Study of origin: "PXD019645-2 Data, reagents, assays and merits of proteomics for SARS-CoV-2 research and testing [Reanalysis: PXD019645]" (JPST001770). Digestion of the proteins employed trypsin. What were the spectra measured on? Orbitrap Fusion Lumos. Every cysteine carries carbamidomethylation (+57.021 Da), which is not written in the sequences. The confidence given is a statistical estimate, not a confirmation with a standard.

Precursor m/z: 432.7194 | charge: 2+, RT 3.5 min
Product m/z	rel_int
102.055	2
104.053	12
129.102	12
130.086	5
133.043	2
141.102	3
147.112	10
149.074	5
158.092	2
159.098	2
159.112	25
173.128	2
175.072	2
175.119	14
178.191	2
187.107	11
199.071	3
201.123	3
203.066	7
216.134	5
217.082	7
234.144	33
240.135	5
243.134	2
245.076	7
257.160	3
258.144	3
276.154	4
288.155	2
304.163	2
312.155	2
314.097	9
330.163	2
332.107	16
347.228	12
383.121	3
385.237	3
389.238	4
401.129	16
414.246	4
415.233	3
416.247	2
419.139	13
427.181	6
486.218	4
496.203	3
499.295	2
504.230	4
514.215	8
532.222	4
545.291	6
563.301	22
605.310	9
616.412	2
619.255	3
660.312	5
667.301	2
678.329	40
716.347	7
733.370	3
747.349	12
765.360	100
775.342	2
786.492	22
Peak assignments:
765.360: y7
678.329: y6
234.144: y2
159.112: a2
563.301: y5
332.107: internal-SDE
419.139: internal-SDES
129.102: y1-H2O
747.349: y7-H2O
347.228: y3
187.107: b2
147.112: y1
314.097: internal-SDE-H2O
217.082: internal-ES
203.066: internal-SD
245.076: internal-DE
545.291: y5-H2O
216.134: y2-H2O
130.086: y1-NH3
660.312: y6-H2O
201.123: internal-SL
199.071: internal-ES-H2O
416.247: y4-H2O
288.155: internal-SLS
173.128: internal-SL-CO
312.155: internal-ESL-H2O
330.163: internal-ESL
102.055: imm. E
175.072: internal-SD-CO
Candidates:
* VSDESLSK (very strong)
Modifications: none | Calculated monoisotopic mass: 863.4236 Da | Error: +0.7 ppm | Precursor neutral mass: 863.424 Da | Stretches of unproven order: E4-S5